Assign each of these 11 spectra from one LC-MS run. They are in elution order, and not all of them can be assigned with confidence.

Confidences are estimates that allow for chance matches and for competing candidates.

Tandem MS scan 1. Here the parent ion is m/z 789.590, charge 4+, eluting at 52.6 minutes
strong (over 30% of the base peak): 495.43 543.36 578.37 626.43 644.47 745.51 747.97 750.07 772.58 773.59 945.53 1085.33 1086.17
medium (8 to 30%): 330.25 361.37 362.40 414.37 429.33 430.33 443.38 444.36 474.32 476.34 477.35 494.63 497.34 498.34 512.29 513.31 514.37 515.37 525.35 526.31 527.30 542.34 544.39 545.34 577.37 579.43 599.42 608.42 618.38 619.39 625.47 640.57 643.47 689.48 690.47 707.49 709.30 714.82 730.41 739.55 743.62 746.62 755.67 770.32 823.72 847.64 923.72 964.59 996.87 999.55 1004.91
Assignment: unassigned
Observed mass: 3154.331 Da

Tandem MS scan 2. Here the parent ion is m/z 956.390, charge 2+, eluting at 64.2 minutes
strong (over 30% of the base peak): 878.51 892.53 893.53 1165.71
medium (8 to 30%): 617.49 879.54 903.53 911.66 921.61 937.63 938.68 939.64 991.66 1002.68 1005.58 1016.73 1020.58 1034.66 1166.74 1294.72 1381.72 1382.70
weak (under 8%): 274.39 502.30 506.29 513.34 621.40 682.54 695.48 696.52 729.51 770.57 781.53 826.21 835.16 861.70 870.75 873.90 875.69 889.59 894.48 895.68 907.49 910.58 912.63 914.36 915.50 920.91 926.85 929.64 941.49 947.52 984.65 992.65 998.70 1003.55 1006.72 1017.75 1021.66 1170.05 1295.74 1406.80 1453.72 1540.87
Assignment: ATAESASEC(cam)LPC(pam)DC(cam)NGR (moderate, 70%)
Observed mass: 1910.765 Da
Annotation: {"y_4+": 506.29, "y_5+": 621.40, "y_7+": 892.53, "y_8+": 1005.58, "y_9+": 1165.71, "y_10+": 1294.72, "y_11+": 1381.72, "y_13++": 770.57, "y_14++": 835.16, "y_15++": 870.75, "b_9+": 907.49, "b_10+": 1020.58, "b_13+": 1406.80, "b_6-H2O+": 513.34, "b_8-H2O+": 729.51, "b_9-H2O+": 889.59, "b_10-H2O+": 1002.68, "p-H2O++": 947.52, "y_7+ isotope": 893.53, "b_10-H2O+ isotope": 1003.55, "y_8+ isotope": 1006.72, "b_10+ isotope": 1021.66, "y_9+ isotope": 1166.74, "y_10+ isotope": 1295.74, "y_11+ isotope": 1382.70}

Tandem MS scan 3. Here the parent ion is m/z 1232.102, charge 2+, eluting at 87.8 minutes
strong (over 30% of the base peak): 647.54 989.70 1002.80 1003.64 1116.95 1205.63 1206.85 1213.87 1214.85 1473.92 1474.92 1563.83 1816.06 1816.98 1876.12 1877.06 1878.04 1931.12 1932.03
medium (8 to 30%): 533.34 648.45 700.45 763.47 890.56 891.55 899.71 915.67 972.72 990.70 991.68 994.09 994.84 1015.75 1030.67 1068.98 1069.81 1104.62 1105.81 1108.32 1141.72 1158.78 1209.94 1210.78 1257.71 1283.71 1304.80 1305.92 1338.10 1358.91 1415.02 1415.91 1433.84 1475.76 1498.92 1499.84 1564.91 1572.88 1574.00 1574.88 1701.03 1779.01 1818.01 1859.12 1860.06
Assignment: TEIDKPSQMQVTDVQDN(deam)SISVK (high, 90%) or TEIDKPSQMQVTDVQDNSISVK with an M+1 precursor (very low, 5%)
Chemical formula: C102H171N27O41S
Bonds covered: 12 of 21
Organism: Homo sapiens
Observed mass: 2462.189 Da
Order not fixed by the main ion series: T1-K5, S7-Q8, S18-K22
Annotation for the first candidate: {"y_7+": 763.47, "y_9+": 990.70, "y_11+": 1206.85, "y_13+": 1433.84, "y_14+": 1564.91, "y_16++": 890.56, "y_17+": 1877.06, "b_8+": 899.71, "b_9+": 1030.67, "b_10+": 1158.78, "b_11+": 1257.71, "b_12+": 1358.91, "b_13+": 1473.92, "b_14+": 1572.88, "b_15+": 1701.03, "b_16+": 1816.06, "b_17+": 1931.12, "y_9-H2O+": 972.72, "y_13-H2O+": 1415.91, "y_17-H2O+": 1859.12, "y_20-H2O++": 1108.32, "b_10-NH3+": 1141.72, "y_9+ isotope": 991.68, "b_13+ isotope": 1474.92, "b_14+ isotope": 1574.00, "b_16+ isotope": 1816.98, "y_17+ isotope": 1878.04, "b_17+ isotope": 1932.03}

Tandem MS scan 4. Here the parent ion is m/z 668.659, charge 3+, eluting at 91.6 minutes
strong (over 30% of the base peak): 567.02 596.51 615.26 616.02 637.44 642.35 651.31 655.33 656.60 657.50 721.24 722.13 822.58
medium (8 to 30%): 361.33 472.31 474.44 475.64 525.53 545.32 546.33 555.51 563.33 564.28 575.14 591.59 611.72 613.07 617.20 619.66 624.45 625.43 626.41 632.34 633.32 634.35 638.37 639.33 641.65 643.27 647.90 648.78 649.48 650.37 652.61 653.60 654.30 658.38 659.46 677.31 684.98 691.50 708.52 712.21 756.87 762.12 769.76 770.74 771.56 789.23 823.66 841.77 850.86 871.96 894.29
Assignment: unknown
Observed mass: 2002.955 Da

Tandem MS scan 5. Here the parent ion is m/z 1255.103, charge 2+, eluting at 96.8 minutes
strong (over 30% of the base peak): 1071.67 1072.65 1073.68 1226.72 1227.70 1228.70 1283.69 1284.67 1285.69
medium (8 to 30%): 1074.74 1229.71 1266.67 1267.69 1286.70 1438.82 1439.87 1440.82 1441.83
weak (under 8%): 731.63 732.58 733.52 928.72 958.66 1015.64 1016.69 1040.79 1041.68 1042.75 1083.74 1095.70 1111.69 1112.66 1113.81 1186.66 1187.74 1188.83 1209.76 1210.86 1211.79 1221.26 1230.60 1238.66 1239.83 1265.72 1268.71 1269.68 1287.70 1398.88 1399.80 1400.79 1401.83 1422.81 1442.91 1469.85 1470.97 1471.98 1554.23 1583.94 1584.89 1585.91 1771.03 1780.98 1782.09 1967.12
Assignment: KIDAAQNWLADPN(deam)GGPEGEEQIR (moderate, 80%) or KIDAAQNWLADPNGGPEGEEQ(deam)IR (very low, 5%)
Organism: Homo sapiens
Observed mass: 2508.191 Da
Annotation for the first candidate: {"y_6+": 731.63, "y_10+": 1071.67, "y_12+": 1283.69, "y_19++": 1041.68, "b_9+": 1040.79, "b_10+": 1111.69, "b_11+": 1226.72, "b_13+": 1438.82, "y_12-H2O+": 1265.72, "y_12-NH3+": 1266.67, "b_11-NH3+": 1209.76, "y_12-NH3+ isotope": 1267.69}

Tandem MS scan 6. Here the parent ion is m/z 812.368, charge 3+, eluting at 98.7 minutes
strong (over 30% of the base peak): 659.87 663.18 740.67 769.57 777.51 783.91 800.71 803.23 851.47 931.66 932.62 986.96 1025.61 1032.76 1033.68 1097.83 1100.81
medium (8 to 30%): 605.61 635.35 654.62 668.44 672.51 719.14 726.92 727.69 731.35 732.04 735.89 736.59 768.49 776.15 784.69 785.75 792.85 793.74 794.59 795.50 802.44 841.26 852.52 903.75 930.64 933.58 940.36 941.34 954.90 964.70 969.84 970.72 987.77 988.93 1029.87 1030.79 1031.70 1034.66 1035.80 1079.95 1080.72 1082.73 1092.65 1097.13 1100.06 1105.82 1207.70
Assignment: QLEEERN(deam)SLQDQLDEEMEAK (moderate, 65%) or Q(deam)LEEERNSLQDQLDEEMEAK (very low, 15%) or QLEEER(cit)NSLQDQLDEEMEAK (very low, 10%)
Organism: Homo sapiens
Observed mass: 2434.082 Da
Annotation for the first candidate: {"y_7+": 851.47, "y_8+": 964.70, "y_9+": 1092.65, "y_10+": 1207.70, "y_11++": 668.44, "y_18++": 1097.83, "b_11++": 672.51, "y_6+ or b_12++": 736.59, "y_13++ or b_6-NH3+": 768.49, "b_9+ or b_18-H2O++": 1100.81, "y_7+ isotope": 852.52}

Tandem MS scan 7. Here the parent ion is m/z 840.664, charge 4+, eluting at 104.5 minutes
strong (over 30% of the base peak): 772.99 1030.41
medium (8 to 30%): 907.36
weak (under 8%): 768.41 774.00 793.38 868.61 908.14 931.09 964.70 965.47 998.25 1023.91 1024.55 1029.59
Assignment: C(cam)LPVTAPENGKIVSSAMEPDREYHFGQAVR with an M+1 precursor (very low, 20%) or C(cam)LPVTAPEN(deam)GKIVSSAMEPDREYHFGQAVR (very low, 15%)
Observed mass: 3358.627 Da (M+1 peak)
Annotation for the first candidate: no ion series assigned

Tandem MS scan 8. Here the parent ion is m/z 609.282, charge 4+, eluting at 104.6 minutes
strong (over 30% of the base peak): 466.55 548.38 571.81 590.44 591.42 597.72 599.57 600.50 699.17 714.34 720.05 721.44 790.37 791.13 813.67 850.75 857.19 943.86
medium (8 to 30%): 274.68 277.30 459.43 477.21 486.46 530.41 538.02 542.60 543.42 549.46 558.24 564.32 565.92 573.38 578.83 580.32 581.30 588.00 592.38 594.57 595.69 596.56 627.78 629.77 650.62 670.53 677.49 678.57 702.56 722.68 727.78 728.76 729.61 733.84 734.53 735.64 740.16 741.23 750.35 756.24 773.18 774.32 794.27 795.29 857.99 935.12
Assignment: IYAMEISDN(deam)PGEHELGEPEFR (low, 50%) or IYAMEISDNPGEHELGEPEFR with an M+1 precursor (low, 40%)
Organism: Homo sapiens
Observed mass: 2433.099 Da
Annotation for the first candidate: {"y_4+": 548.38, "y_5+": 677.49, "y_6+": 734.53, "y_11++": 650.62, "y_12++": 699.17, "y_12+++": 466.55, "y_14++": 813.67, "y_15++": 857.19, "y_19+++": 720.05, "b_2+": 277.30, "b_6+": 721.44, "b_14++": 794.27, "b_15++": 850.75, "b_17++": 943.86, "b_7-H2O+": 790.37, "y_4+ isotope": 549.46}

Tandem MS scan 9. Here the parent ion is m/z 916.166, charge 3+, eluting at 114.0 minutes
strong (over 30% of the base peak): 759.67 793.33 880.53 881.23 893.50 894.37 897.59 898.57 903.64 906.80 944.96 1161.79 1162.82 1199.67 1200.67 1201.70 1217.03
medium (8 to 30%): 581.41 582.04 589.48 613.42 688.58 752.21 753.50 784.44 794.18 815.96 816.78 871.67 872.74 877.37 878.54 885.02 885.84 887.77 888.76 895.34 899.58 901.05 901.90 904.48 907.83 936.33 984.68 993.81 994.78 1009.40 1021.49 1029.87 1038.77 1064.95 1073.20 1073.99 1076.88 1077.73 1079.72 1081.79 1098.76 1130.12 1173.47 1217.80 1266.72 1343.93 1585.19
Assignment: LTVSSLQESGLKVN(deam)QPASFAVSLNGAK (very low, 25%) or LTVSSLQ(deam)ESGLKVNQPASFAVSLNGAK (very low, 25%) or LTVSSLQESGLKVNQ(deam)PASFAVSLNGAK (very low, 10%)
Observed mass: 2745.476 Da
Annotation for the first candidate: {"y_6+": 589.48, "y_7+": 688.58, "y_8+": 759.67, "y_9+": 906.80, "y_10+": 993.81, "y_12+": 1161.79, "y_19++": 944.96, "y_21++": 1073.99, "b_15++": 793.33, "b_21++": 1079.72, "b_10-H2O+": 984.68, "b_11-NH3+": 1098.76, "y_11+ or y_21-H2O++": 1064.95, "y_9+ isotope": 907.83, "y_12+ isotope": 1162.82}

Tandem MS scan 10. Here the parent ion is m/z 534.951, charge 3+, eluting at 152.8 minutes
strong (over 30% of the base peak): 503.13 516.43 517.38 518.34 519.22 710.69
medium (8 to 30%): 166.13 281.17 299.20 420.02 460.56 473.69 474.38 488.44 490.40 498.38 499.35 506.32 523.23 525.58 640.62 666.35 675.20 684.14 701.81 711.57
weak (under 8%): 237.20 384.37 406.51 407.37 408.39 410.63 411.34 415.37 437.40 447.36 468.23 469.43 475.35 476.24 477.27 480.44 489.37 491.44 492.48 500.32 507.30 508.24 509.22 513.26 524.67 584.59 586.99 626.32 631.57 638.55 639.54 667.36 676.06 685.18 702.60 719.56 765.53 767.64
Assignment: AATAPLLEAVDNLSAF (moderate, 80%)
Observed mass: 1601.831 Da
Annotation: {"y_1+": 166.13, "y_2+": 237.20, "y_4+": 437.40, "y_6+": 666.35, "y_7+": 765.53, "b_7+": 638.55, "b_9++": 420.02, "b_13++": 640.62, "b_14++": 684.14, "b_10-H2O++": 460.56, "b_15-H2O++": 710.69, "y_6+ isotope": 667.36}

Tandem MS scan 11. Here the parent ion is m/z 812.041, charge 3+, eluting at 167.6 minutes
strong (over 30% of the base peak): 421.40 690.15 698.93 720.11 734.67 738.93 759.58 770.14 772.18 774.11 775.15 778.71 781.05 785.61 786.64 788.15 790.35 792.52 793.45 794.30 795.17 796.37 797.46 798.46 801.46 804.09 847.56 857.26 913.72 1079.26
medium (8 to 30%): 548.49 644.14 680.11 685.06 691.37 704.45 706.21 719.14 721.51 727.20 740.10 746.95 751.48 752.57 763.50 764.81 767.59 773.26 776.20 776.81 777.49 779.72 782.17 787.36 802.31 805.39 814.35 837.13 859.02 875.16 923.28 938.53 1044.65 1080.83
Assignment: IYAMEISDNPGEHELGEPEFR with an M+1 precursor (low, 45%) or IYAMEISDN(deam)PGEHELGEPEFR (very low, 10%)
Observed mass: 2433.101 Da (M+1 peak)
Annotation for the first candidate: {"y_7+": 847.56, "y_12++": 698.93, "y_15++": 857.26, "y_16++": 913.72, "y_19++": 1079.26, "y_20+++": 774.11, "b_6+": 721.51, "b_8+": 923.28}

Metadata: Taxon: Homo sapiens. The study compares the proteome of ruptured (ulcerated) regions of human carotid atherosclerotic plaques with stable plaque tissue from the same specimens, using the PROTOMAP approach. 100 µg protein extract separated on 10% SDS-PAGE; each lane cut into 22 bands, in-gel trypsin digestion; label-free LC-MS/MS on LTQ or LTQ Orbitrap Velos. Experimental condition: material: carotid atherosclerotic plaque tissue; clinical group: carotid atherosclerosis; method: SDS-PAGE in-gel tryptic digest, label-free LC-MS/MS; fraction: gel band 3. The peptides result from digestion with trypsin. Fragmentation | CID. Fragment m/z values are accurate only to about 0.5.